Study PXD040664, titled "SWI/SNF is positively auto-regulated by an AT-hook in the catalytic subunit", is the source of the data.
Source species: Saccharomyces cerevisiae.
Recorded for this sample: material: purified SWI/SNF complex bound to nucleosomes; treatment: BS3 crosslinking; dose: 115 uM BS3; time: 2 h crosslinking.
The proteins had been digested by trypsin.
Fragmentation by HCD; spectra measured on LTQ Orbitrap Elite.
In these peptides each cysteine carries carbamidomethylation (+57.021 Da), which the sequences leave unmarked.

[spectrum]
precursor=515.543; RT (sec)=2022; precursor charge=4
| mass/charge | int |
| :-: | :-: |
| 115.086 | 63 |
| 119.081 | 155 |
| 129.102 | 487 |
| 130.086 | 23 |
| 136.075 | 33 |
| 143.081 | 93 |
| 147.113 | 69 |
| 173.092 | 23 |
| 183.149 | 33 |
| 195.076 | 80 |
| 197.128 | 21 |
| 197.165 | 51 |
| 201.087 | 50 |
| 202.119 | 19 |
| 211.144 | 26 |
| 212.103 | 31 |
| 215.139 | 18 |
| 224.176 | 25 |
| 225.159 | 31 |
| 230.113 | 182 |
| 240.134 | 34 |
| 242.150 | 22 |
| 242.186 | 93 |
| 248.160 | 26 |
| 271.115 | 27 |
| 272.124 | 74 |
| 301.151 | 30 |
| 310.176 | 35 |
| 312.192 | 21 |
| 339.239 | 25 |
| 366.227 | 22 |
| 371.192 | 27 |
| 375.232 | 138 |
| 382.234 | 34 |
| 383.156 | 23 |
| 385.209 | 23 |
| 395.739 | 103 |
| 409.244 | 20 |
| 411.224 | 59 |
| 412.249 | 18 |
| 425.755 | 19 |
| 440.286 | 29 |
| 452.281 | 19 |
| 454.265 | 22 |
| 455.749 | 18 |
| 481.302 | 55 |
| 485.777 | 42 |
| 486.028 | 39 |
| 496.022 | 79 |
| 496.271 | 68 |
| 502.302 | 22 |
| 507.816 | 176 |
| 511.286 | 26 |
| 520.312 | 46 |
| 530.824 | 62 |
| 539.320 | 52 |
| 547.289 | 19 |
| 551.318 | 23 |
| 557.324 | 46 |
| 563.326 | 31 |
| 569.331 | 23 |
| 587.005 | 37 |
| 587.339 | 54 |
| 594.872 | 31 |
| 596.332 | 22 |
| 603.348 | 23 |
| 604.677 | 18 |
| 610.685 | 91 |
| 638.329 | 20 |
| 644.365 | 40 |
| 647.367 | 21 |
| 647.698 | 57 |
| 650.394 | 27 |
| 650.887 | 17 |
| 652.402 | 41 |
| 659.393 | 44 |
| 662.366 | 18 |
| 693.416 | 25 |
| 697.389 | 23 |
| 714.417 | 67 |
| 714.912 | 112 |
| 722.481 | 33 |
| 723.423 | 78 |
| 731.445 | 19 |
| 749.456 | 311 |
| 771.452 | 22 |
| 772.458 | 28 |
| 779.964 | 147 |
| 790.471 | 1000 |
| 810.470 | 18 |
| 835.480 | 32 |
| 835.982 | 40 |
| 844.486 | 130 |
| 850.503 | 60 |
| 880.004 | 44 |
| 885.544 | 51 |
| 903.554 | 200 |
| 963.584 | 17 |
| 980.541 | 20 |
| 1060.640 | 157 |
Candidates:
  TQAAELQEKPLTPLKYTK, probability 99%
Mods: none; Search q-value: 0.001; Species: Saccharomyces cerevisiae
Interpreted peaks: 147.113 [y1]; 248.160 [y2]; 411.224 [y3]; 539.320 [y4]; 652.402 [y5]; 749.456 [y6]; 375.232 [y6++]; 850.503 [y7]; 425.755 [y7++]; 963.584 [y8]; 1060.640 [y9]; 530.824 [y9++]; 594.872 [y10++]; 659.393 [y11++]; 723.423 [y12++]; 779.964 [y13++]; 520.312 [y13+++]; 844.486 [y14++]; 563.326 [y14+++]; 880.004 [y15++]; 587.005 [y15+++]; 610.685 [y16+++]; 230.113 [b2]; 301.151 [b3]; 129.102 [y1-H2O]; 130.086 [y1-NH3]; 731.445 [y6-H2O]; 366.227 [y6-H2O++]; 650.394 [y11-H2O++]; 714.417 [y12-H2O++]; 714.912 [y12-NH3++]; 771.452 [y13-NH3++]; 835.480 [y14-H2O++]; 212.103 [b2-H2O]; 202.119 [a2]; 511.286 [parent-NH3++++]; 272.124 [internal AAE]; 312.192 [internal PLT]; 339.239 [internal KPL]; 371.192 [internal ELQ]; 385.209 [internal AAEL]; 409.244 [internal PLTP]; 440.286 [internal KPLT]; 502.302 [internal PLKY]; 603.348 [internal PLKYT]; 136.075 [Imm-Y]; 587.339 [y15+++ M+1]; 835.982 [y14-H2O++ M+1]